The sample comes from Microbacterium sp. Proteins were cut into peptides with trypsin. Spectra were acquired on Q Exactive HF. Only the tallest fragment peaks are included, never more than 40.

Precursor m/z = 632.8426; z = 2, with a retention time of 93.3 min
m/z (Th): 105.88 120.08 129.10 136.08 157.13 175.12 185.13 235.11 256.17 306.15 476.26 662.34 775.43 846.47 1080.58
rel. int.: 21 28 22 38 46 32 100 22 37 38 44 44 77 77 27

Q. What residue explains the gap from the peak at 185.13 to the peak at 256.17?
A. The separation is 71.04, consistent with alanine (A) at residue mass 71.04.

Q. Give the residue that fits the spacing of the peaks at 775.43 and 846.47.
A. The difference is 71.04, which corresponds to alanine (A), residue mass 71.04.

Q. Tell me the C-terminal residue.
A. R, arginine.

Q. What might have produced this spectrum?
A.
- IAAYAIWPFGR | 0.90

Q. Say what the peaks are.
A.
y1 175.12
y4 476.26
y5 662.34
y6 775.43
y7 846.47
y9 1080.58
b2 185.13
b3 256.17
a2 157.13
internal AY 235.11
immonium F 120.08
immonium Y 136.08

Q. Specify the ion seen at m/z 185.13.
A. You are looking at b2 at m/z 185.13, which corresponds to the first 2 residues (IA), charge 1+.